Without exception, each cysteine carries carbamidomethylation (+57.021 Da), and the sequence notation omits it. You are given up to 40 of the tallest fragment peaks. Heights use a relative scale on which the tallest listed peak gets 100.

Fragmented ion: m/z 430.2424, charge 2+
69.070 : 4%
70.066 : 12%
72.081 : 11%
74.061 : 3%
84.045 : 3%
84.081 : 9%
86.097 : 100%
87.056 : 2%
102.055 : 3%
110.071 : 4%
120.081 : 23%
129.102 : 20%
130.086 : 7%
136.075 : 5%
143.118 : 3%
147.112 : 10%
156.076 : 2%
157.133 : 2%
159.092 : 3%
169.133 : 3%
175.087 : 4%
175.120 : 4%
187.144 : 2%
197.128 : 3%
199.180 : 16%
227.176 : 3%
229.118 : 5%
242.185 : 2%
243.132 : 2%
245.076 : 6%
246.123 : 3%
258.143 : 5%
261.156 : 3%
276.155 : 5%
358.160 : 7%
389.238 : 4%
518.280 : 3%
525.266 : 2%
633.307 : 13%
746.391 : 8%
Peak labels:
* 147.112 = y1+ +K
* 276.155 = y2+ +E
* 389.238 = y3+ +L
* 518.280 = y4+ +E
* 633.307 = y5+ +D
* 746.391 = y6+ +L
* 227.176 = b2+ +IL
* 129.102 = y1-H2O+
* 130.086 = y1-NH3+
* 258.143 = y2-H2O+
* 199.180 = a2+
* 229.118 = internal LD
* 243.132 = internal EL
* 245.076 = internal DE
* 358.160 = internal LDE
* 84.045 = E-H2O immonium
* 84.081 = K-NH3 immonium
* 86.097 = L/I immonium
* 102.055 = E immonium
Match: ILDELEK
ID confidence: probable, 95%
Calculated monoisotopic mass: 858.4698 Da
Precursor mass error: +0.5 ppm
Backbone bonds with an ion: 6 of 6
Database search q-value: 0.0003
Measured neutral mass: 858.470 Da
Stretches of unproven order: none

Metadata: Organism of origin: Mus musculus. Enzymatic digestion was performed using trypsin. Acquired on Q Exactive Plus with HCD.